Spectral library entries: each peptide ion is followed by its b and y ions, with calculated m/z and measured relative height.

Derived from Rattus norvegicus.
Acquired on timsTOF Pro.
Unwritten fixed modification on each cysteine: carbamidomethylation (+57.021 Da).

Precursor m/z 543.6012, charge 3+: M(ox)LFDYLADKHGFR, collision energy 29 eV
261.127/45.5% "b2"
379.209/50.0% "y3"
408.195/9.1% "b3"
415.717/100.0% "y7++"
472.259/93.2% "y8++"
516.268/84.1% "y4"
553.791/59.1% "y9++"
611.304/51.5% "y10++"
644.363/45.5% "y5"
684.838/63.6% "y11++"
741.380/61.4% "y12++"
759.390/45.5% "y6"
830.427/20.5% "y7"
943.511/46.2% "y8"
985.434/32.6% "b8"
1106.574/37.1% "y9"

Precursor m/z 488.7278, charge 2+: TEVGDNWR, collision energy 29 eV
231.098/35.4% "b2"
330.166/19.1% "b3"
361.198/2.5% "y2"
475.241/10.0% "y3"
590.268/16.1% "y4"
647.290/99.5% "y5"
746.358/100.0% "y6"
875.401/15.2% "y7"

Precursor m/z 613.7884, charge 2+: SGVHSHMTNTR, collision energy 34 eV
276.167/10.9% "y2"
381.188/82.1% "b4"
390.210/26.2% "y3"
468.220/33.6% "b5"
491.257/47.2% "y4"
605.279/69.0% "b6"
622.298/67.7% "y5"
736.320/64.2% "b7"
759.357/75.1% "y6"
837.367/24.9% "b8"
846.389/100.0% "y7"
951.410/32.7% "b9"
983.448/41.5% "y8"

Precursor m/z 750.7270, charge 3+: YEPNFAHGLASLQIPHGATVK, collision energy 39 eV
550.762/93.8% "b10++"
612.346/58.7% "y6"
650.820/79.4% "b12++"
709.399/96.9% "y7"
714.849/76.3% "b13++"
764.933/100.0% "y15++"
771.391/64.9% "b14++"
800.452/71.1% "y16++"
822.483/22.7% "y8"
873.986/52.6% "y17++"
950.542/66.0% "y9"
979.534/45.4% "y19++"
1221.695/66.0% "y12"
1300.632/56.7% "b12"

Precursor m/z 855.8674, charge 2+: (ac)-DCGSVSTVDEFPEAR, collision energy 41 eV
246.156/45.9% "y2"
472.251/85.9% "y4"
619.320/58.5% "y5"
748.362/45.9% "y6"
749.277/65.9% "b7"
848.345/41.5% "b8"
863.389/100.0% "y7"
962.458/45.2% "y8"

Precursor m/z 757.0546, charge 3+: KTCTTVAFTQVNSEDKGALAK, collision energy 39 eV
455.229/62.3% "b8++"
516.770/89.7% "y10++"
566.304/41.8% "y11++"
569.782/67.1% "b10++"
587.388/100.0% "y6"
691.344/50.0% "b6"
754.391/15.8% "y14++"
762.381/54.8% "b7"
789.910/64.4% "y15++"
831.457/45.2% "y8"
889.968/69.9% "y17++"
909.450/56.2% "b8"
918.489/22.6% "y9"
1010.498/28.8% "b9"
1020.507/6.8% "y19++"
1026.507/34.9% "b19++"
1032.532/75.3% "y10"
1062.026/26.0% "b20++"
1071.031/39.0% "y20++"
1131.600/47.9% "y11"
1138.556/41.1% "b10"
1237.625/26.7% "b11"
1259.659/14.4% "y12"